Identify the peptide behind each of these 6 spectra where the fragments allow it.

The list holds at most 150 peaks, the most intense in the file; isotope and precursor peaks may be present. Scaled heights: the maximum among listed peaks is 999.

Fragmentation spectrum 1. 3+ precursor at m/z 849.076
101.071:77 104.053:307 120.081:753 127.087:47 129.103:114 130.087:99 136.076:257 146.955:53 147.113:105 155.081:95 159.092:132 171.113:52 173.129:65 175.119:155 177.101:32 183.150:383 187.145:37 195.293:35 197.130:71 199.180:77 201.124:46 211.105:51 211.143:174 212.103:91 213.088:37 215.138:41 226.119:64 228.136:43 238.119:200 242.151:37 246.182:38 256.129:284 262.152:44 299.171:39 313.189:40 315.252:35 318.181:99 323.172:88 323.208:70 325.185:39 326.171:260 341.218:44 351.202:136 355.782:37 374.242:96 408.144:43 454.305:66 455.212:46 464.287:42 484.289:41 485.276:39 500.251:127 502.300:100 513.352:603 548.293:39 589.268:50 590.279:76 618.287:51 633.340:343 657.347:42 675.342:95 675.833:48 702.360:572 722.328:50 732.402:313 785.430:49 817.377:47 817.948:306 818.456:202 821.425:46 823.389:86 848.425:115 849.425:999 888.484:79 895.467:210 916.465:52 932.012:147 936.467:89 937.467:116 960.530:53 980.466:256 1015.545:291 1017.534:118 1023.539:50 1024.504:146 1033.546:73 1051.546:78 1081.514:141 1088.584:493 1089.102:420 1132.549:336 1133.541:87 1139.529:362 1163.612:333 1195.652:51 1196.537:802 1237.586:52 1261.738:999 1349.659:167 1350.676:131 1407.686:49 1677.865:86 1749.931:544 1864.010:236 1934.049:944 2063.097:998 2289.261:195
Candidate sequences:
#1 RGM[Oxidation]EVLFMTDPIDEYVMQQVK	confident, 99%
PTMs: oxidation on M3
Backbone bonds with an ion: 14 of 20
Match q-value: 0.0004
Protein match: Heat shock protein 83 (HSP83, P12861)
Organism: Trypanosoma brucei
Precursor neutral mass: 2544.206 Da
Peak assignments:
ion	m/z
Q immonium	101.07
M immonium	104.05
F immonium	120.08
y_1-H2O+	129.10
y_1-NH3+	130.09
Y immonium	136.08
y_1+	147.11
y_2+	246.18
internal DPI	326.17
y_3+	374.24
internal PIDE	455.21
y_4-H2O+	484.29
y_4-NH3+	485.28
y_4+	502.30
b_5+	589.27
y_5+	633.34
y_11++	675.34
b_6+	702.36
y_6+	732.40
b_7-CH4SO+	785.43
b_14-NH3++	817.38
y_7+	895.47
b_8-CH4SO+	916.47
b_8+	980.47
y_8+	1024.50
b_9+	1081.51
b_10-CH4SO+	1132.55
y_9+	1139.53
b_10+	1196.54
y_11+	1349.66

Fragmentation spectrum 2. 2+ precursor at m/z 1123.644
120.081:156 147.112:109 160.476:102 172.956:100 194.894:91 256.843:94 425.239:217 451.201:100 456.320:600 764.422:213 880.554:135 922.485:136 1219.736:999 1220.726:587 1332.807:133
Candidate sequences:
#1 SNATQWLLLPEIPVEVPLVK	fairly confident, 90%
PTMs: none
Backbone bonds with an ion: 5 of 19
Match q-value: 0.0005
Protein match: RING-type domain-containing protein (Tb09.160.2620, Q38FD4)
Organism: Trypanosoma brucei
Precursor neutral mass: 2245.273 Da
Peak assignments:
ion	m/z
y_1+	147.11
internal PVEV	425.24
y_4+	456.32
y_8+	880.55
y_11+	1219.74
y_12+	1332.81

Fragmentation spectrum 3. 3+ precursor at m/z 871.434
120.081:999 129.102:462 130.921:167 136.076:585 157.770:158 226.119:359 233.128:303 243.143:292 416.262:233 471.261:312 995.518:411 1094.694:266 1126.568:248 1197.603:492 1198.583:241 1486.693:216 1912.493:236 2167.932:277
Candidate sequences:
#1 NKEVIDNATADIMAMAEEHLGALR	fairly confident, 90%
PTMs: none
Backbone bonds with an ion: 6 of 23
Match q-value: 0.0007
Protein match: Reticulon-like protein (Tb06.4F7.620, Q585Y2)
Organism: Trypanosoma brucei
Precursor neutral mass: 2611.280 Da
Peak assignments:
ion	m/z
b_2-NH3+	226.12
b_2+	243.14
y_4+	416.26
b_4+	471.26
y_9+	995.52
y_10+	1126.57
y_11+	1197.60
b_14+	1486.69

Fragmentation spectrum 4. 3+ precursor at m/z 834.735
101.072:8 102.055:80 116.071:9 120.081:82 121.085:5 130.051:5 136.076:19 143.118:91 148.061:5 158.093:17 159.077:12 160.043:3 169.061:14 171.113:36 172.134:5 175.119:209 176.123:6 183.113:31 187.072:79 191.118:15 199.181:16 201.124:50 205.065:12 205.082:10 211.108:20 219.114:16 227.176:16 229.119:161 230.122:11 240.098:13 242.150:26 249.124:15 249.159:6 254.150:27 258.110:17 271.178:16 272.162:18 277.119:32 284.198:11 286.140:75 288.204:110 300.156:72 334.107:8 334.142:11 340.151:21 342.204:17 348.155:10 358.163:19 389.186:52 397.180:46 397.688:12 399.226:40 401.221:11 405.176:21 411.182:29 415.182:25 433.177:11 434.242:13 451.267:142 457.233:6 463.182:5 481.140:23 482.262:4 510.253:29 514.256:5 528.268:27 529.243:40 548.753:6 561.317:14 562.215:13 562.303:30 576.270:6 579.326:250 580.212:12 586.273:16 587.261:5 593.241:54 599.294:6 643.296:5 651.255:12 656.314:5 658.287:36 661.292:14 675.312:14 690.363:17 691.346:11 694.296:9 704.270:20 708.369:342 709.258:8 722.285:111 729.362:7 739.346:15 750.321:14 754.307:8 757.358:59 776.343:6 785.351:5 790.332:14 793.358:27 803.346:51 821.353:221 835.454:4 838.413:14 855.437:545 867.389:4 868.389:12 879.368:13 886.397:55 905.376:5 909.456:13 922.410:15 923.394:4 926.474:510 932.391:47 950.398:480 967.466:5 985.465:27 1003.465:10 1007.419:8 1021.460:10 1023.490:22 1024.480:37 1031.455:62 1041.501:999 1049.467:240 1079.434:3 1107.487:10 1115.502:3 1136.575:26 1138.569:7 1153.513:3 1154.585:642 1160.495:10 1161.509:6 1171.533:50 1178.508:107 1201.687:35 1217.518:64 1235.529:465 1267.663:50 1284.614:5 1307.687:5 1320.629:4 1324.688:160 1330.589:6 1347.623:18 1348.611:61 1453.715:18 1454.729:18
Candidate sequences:
#1 AGLM[Oxidation]GM[Oxidation]EVEVEGILDAFEQYLR	confident, 99%
PTMs: oxidation on M4 and oxidation on M6
Backbone bonds with an ion: 18 of 21
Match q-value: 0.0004
Protein match: Sodium stibogluconate resistance protein (Tb07.27E10.660, Q57ZF5)
Organism: Trypanosoma brucei
Precursor neutral mass: 2501.183 Da
Peak assignments:
ion	m/z
a_2+	101.07
E immonium	102.06
F immonium	120.08
F immonium isotope	121.09
Y immonium	136.08
internal GL-CO	143.12
y_1-NH3+	158.09
internal EG-CO	159.08
internal EG-H2O	169.06
internal GL	171.11
y_1+	175.12
y_1+ isotope	176.12
internal EG	187.07
internal AF-CO	191.12
internal IL-CO	199.18
internal EV-CO	201.12
internal M[Oxidation]G	205.07
internal EV-H2O	211.11
internal AF	219.11
internal IL	227.18
internal EV	229.12
internal EV isotope	230.12
internal EQ-H2O	240.10
b_3+	242.15
internal FE-CO	249.12
internal EQ	258.11
y_2-NH3+	271.18
internal FE	277.12
internal GIL	284.20
internal VEG	286.14
y_2+	288.20
internal EGI	300.16
internal GM[Oxidation]E	334.11
internal DAF	334.14
internal EVE-H2O	340.15
internal ILD	342.20
internal AFE	348.16
internal EVE	358.16
b_4+	389.19
internal VEGI	399.23
internal FEQ	405.18
internal EVEG	415.18
internal GM[Oxidation]EV	433.18
y_3-NH3+	434.24
y_3+	451.27
internal EVEV	457.23
internal DAFE	463.18
internal M[Oxidation]GM[Oxidation]E	481.14
b_6-CH4SO+	529.24
y_4-H2O+	561.32
y_4-NH3+	562.30
y_4+	579.33
b_6+	593.24
b_7-CH4SO+	658.29
y_5-H2O+	690.36
y_5-NH3+	691.35
b_7-H2O+	704.27
y_5+	708.37
b_7+	722.29
b_8-CH4SO+	757.36
a_8+	793.36
b_8-H2O+	803.35
b_8+	821.35
y_6-NH3+	838.41
y_6+	855.44
b_9-CH4SO+	886.40
y_7-NH3+	909.46
y_7+	926.47
b_9-H2O+	932.39
b_9+	950.40
b_10-CH4SO+	985.47
y_8-H2O+	1023.49
y_8-NH3+	1024.48
b_10-H2O+	1031.46
y_8+	1041.50
b_10+	1049.47
y_9-H2O+	1136.58
y_9+	1154.59
b_11-H2O+	1160.50
b_12-CH4SO+	1171.53
b_11+	1178.51
b_12-H2O+	1217.52
b_12+	1235.53
y_10+	1267.66
b_13-CH4SO+	1284.61
y_11+	1324.69
b_13+	1348.61

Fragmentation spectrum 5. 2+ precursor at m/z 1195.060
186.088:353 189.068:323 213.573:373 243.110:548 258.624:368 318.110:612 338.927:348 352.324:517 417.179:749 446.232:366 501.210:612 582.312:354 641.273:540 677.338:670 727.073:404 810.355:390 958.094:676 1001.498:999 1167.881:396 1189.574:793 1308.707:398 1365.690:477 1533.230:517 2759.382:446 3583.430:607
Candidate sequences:
#1 GMEVLFMTDPIDEYVM[Oxidation]QQVK	leaning, 65%
#2 GMEVLFM[Oxidation]TDPIDEYVMQQVK	doubtful, 25%
Protein match: Heat shock protein 83 (HSP83, P12861)
Organism: Trypanosoma brucei
Precursor neutral mass: 2388.105 Da
Peak assignments (first sequence):
ion	m/z
b_2+	189.07
b_3+	318.11
b_4+	417.18

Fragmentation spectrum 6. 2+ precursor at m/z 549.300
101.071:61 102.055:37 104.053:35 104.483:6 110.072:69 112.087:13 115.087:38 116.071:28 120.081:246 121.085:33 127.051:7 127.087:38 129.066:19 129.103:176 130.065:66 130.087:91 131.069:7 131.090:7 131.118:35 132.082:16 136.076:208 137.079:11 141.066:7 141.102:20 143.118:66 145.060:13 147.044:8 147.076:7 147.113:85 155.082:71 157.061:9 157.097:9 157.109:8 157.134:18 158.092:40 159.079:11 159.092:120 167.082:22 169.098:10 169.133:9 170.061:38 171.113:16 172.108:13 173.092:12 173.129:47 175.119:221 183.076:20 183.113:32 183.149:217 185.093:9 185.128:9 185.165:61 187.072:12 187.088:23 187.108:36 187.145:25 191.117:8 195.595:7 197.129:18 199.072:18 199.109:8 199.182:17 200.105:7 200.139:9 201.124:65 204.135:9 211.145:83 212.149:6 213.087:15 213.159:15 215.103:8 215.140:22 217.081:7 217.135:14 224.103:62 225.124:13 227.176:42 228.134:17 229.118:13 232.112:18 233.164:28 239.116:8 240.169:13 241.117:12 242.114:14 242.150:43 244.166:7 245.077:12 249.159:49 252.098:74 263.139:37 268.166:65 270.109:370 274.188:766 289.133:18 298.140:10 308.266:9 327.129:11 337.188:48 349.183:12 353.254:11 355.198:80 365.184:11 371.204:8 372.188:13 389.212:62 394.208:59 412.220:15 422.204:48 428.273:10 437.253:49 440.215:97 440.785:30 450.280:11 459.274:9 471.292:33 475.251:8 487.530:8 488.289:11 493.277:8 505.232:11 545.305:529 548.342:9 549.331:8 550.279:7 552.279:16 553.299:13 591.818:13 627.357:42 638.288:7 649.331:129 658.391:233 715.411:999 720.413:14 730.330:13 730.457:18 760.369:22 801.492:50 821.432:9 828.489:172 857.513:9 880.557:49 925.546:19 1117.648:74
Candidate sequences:
#1 DGPLGIGVDVR	confident, 99%
PTMs: none
Backbone bonds with an ion: 9 of 10
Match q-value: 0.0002
Protein match: DNA sliding clamp PCNA (Tb09.160.3710, Q38F34)
Organism: Trypanosoma brucei
Precursor neutral mass: 1096.585 Da
Peak assignments:
ion	m/z
R-NH3 immonium	112.09
internal GP-CO	127.09
internal GV-CO	129.10
internal LG-CO	143.12
a_2+	145.06
internal GP	155.08
internal GV	157.10
y_1-H2O+	157.11
y_1-NH3+	158.09
internal LG	171.11
y_1+	175.12
internal PL-CO	183.15
internal VD-CO	187.11
internal PL	211.15
internal PL isotope	212.15
internal VD	215.10
internal GIG	228.13
a_3+	242.11
b_3-H2O+	252.10
internal GPL	268.17
b_3+	270.11
y_2+	274.19
b_4-H2O+	365.18
y_3-H2O+	371.20
y_3-NH3+	372.19
y_3+	389.21
a_5+	412.22
b_5-H2O+	422.20
b_5+	440.22
y_4+	488.29
y_5+	545.31
b_6+	553.30
y_6+	658.39
y_7+	715.41
y_8+	828.49
y_9+	925.55

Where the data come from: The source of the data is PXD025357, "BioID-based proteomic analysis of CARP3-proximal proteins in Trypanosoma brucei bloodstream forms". Sample source (organism): Trypanosoma brucei. Proteolysis was carried out with trypsin. The instrument used was Q Exactive. Fragments with a clear isotope pattern were recalculated as singly charged ions.